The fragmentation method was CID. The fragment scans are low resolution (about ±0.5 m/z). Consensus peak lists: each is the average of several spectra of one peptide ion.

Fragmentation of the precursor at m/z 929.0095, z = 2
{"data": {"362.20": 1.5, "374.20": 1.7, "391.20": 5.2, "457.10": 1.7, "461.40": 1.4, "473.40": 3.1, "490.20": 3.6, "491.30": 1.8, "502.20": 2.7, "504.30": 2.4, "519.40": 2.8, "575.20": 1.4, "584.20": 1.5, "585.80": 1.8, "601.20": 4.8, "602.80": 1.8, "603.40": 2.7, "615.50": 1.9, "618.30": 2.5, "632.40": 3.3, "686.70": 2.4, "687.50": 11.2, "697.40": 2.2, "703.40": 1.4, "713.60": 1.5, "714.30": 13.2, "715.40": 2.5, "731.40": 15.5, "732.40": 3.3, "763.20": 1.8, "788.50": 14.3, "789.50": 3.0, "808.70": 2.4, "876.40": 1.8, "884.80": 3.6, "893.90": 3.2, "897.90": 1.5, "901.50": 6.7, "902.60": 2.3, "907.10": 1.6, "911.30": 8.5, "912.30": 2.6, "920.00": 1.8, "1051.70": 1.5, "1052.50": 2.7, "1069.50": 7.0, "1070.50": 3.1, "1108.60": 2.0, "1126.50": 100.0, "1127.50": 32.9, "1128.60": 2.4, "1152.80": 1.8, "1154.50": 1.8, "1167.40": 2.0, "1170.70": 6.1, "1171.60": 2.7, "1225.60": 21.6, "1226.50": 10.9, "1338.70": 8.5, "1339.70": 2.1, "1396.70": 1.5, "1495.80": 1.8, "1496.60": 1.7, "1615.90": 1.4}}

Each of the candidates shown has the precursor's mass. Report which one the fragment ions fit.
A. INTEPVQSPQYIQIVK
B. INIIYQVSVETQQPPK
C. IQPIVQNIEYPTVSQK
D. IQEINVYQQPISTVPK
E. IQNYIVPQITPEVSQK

It is E, IQNYIVPQITPEVSQK. Match counts for b and y ions: 2 for A, 0 for B, 7 for C, 4 for D and 17 for E.

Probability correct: 99%
Ion assignments:
m/z 362.20: y3
m/z 687.50: y6
m/z 788.50: y7
m/z 901.50: y8
m/z 1126.50: y10
m/z 1225.60: y11
m/z 1338.70: y12
m/z 808.70: y14(2+)
m/z 519.40: b4
m/z 632.40: b5
m/z 731.40: b6
m/z 1069.50: b9
m/z 1170.70: b10
m/z 1396.70: b12
m/z 1495.80: b13
m/z 1108.60: y10-H2O
m/z 502.20: b4-NH3
m/z 714.30: b6-NH3
m/z 1052.50: b9-NH3
m/z 715.40: b6-NH3+i
m/z 732.40: b6+i
m/z 789.50: y7+i
m/z 902.60: y8+i
m/z 1070.50: b9+i
m/z 1127.50: y10+i
m/z 1171.60: b10+i
m/z 1226.50: y11+i
m/z 1339.70: y12+i